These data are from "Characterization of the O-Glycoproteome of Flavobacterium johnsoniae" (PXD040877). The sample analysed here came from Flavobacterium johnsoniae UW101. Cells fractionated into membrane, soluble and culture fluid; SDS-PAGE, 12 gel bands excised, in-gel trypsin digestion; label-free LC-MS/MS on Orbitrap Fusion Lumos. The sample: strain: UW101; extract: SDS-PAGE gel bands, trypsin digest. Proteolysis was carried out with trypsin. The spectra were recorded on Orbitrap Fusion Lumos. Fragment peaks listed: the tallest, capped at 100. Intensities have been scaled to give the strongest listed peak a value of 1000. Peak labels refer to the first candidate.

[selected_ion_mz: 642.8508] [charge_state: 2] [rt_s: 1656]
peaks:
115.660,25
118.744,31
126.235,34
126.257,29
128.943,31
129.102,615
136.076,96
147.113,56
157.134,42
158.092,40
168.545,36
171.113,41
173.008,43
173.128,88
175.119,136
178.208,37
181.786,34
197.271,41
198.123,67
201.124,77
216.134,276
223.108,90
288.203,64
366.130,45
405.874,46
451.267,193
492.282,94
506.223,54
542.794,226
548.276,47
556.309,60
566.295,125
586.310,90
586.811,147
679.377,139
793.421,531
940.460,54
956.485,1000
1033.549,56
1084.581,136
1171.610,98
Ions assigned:
mz,ion
175.119,y1
288.203,y2
451.267,y3
566.295,y4
679.377,y5
793.421,y6
956.485,y7
1084.581,y8
542.794,y8(2+)
1171.610,y9
586.310,y9(2+)
201.124,b2
492.282,b4
158.092,y1-NH3
173.128,a2
198.123,int SK-H2O
216.134,int SK
506.223,int YNLD
136.076,Imm-Y
Sequence: ISKYNLDYIR
Confidence: very high, 99%
Other candidates: -
PTMs: none
Share of listed intensity explained: 68%
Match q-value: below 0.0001
From protein: Uncharacterized protein (Fjoh_2067, A5FI73)
Position in protein: 427-436
Organism: Flavobacterium johnsoniae
Stretches of unproven order: none